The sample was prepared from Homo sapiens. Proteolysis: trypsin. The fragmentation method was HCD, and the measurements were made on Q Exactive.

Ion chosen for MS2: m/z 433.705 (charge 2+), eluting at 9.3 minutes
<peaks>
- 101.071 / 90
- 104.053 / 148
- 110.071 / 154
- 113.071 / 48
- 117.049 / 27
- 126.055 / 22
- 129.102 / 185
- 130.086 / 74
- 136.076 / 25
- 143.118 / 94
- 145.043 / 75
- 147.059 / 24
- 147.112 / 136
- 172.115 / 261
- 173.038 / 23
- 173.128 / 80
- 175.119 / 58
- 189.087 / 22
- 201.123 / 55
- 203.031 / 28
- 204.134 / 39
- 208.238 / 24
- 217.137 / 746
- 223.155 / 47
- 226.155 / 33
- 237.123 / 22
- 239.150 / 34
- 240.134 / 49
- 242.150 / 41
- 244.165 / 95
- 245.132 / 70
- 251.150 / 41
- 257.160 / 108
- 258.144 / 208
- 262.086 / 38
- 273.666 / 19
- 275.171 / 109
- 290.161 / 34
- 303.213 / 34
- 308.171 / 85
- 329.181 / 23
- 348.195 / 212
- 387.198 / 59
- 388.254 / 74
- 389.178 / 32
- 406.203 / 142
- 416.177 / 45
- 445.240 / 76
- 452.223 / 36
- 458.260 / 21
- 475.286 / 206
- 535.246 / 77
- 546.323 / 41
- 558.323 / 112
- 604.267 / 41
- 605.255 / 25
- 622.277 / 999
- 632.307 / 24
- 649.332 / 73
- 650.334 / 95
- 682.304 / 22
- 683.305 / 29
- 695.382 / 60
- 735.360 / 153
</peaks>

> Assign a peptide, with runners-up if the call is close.
MISESGSR
Chance of being right: 0.99
Next best: none

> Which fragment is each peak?
Imm-M 104.053; internal IS-CO 173.128; y1 175.119; internal IS 201.123; a2 217.137; b2 245.132; y4-NH3 389.178; y4 406.203; y5 535.246; y6-H2O 604.267; b6 605.255; y6 622.277; y7 735.360

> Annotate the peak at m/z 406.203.
The annotation at m/z 406.203 is y4, which stands for the last 4 residues (SGSR), charge 1+.

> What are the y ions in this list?
y1, y4, y5, y6 and y7.